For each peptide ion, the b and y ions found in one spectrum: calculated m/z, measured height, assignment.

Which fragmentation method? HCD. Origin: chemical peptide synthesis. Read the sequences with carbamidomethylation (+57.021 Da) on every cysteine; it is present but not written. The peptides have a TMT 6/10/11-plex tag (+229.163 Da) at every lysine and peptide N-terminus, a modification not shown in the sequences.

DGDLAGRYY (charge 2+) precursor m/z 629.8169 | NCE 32
182.0812	20	y1
345.1445	40	y2
345.1971	50	b1
457.7483	150	b7^2
517.2455	230	b3
539.2800	20	b8^2
558.2671	20	y4
629.3042	90	y5
630.3297	999	b4
701.3668	90	b5
742.3882	210	y6
758.3882	50	b6
914.4366	150	y8

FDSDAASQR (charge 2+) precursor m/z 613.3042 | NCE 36
175.1190	500	y1
303.1775	60	y2
377.2386	130	b1
390.2096	40	y3
461.2467	50	y4
492.2656	390	b2
532.2838	999	y5
579.2976	50	b3
647.3107	60	y6
694.3245	879	b4
734.3428	500	y7
765.3616	410	b5
836.3987	420	b6
849.3697	220	y8
923.4308	190	b7
1051.4894	180	b8

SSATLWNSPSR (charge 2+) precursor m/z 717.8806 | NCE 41
175.1190	589	y1
262.1510	40	y2
317.2022	280	b1
359.2037	310	y3
404.2343	240	b2
446.2358	220	y4
475.2714	390	b3
576.3190	939	b4
689.4031	999	b5
746.3580	200	y6
859.4421	130	y7
875.4824	200	b6
960.4897	150	y8
989.5254	280	b7
1031.5269	110	y9
1076.5574	70	b8
1118.5588	190	y10

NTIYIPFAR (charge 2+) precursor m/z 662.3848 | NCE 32
175.1190	679	y1
246.1561	70	y2
344.2131	390	b1
393.2245	20	y3
445.2608	360	b2
490.2773	390	y4
558.3448	460	b3
603.3613	120	y5
721.4082	999	b4
766.4246	330	y6
834.4922	969	b5
879.5087	200	y7
931.5450	10	b6
980.5564	260	y8
1078.6134	100	b7
1149.6505	110	b8

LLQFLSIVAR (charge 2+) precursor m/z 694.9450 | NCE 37
175.1190	859	y1
246.1561	130	y2
343.2543	999	b1
345.2245	100	y3
456.3383	519	b2
458.3085	70	y4
545.3406	180	y5
584.3969	649	b3
658.4246	210	y6
731.4653	639	b4
805.4930	410	y7
844.5494	330	b5
931.5814	709	b6
933.5516	609	y8
1044.6655	250	b7
1046.6357	989	y9
1143.7339	190	b8
1214.7710	180	b9